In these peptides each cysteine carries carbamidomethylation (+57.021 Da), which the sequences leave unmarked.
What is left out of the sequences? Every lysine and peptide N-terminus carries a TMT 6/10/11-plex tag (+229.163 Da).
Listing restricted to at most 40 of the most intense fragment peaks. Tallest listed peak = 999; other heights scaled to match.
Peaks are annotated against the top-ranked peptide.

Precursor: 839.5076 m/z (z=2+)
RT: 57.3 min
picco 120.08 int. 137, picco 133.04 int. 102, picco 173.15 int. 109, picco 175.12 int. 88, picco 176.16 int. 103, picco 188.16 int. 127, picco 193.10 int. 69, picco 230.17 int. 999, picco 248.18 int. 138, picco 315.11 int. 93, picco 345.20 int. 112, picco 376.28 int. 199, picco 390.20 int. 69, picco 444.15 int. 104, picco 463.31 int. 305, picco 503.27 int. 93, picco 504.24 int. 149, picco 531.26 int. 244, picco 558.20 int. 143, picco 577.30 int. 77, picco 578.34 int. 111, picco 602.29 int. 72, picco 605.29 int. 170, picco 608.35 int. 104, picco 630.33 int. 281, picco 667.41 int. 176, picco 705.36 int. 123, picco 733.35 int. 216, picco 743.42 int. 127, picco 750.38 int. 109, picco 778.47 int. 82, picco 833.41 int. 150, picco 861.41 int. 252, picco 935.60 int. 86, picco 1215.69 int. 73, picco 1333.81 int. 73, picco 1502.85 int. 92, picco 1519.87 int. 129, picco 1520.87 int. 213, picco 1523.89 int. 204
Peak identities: 230.17 (tag ion) | 345.20 (b1) | 376.28 (y1) | 463.31 (y2) | 503.27 (a3) | 531.26 (b3) | 578.34 (y3) | 608.35 (b7++) | 630.33 (b4) | 667.41 (y8++) | 743.42 (b5) | 935.60 (y4) | 1215.69 (b7) | 1333.81 (y8)
Leading candidate: DGEVIKDSK
Estimated probability: 99%
Competing matches: -
Modified residues: only the fixed ones
Elemental formula: C65[13C]12H131N14[15N]3O23
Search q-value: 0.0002
Protein: Glial fibrillary acidic protein (Gfap, P03995)
Position in protein: 414-422

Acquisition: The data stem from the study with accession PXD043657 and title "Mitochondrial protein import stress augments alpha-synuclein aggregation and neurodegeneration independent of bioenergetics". Organism(s): Mus musculus. Cleaved with trypsin. MS/MS acquired on Orbitrap Fusion Lumos.